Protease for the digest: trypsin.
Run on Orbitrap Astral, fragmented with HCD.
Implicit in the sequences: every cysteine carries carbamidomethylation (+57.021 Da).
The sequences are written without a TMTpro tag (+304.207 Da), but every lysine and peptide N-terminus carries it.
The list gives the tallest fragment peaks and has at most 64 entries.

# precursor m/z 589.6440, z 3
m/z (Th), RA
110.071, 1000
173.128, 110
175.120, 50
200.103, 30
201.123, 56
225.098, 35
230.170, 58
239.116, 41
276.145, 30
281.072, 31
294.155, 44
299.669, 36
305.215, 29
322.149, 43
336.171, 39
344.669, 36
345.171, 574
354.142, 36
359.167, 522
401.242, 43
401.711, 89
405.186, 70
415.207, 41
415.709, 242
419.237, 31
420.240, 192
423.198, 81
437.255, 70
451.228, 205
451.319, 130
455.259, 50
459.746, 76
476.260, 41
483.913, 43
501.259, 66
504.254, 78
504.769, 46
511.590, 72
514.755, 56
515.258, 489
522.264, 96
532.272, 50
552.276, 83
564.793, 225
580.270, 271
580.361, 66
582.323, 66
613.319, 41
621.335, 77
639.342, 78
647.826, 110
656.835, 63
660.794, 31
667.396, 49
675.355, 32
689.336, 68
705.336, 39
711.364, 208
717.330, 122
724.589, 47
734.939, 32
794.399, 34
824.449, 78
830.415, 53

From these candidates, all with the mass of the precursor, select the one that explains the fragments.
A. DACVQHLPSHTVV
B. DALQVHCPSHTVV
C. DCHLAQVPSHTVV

Selected: C, DCHLAQVPSHTVV.

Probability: 99%
Assignments: immonium H 110.07, b3^2 359.17, b6^2 515.26, b2 580.27, b4^2 415.71, b7^2 564.79, b5^2 451.23, b1 420.24, b3 717.33, b9-18^2 647.83, TV-28 internal 173.13, PSHTV internal 522.26, a2 552.28, PSHT internal 423.20, y6 639.34, y6-18 621.34, a3 689.34, b9^2 656.84, TV internal 201.12, b4 830.42, y4 455.26, PSH internal 322.15, b8^2 613.32, SH internal 225.10, AQ internal 200.10, tag ion 305.22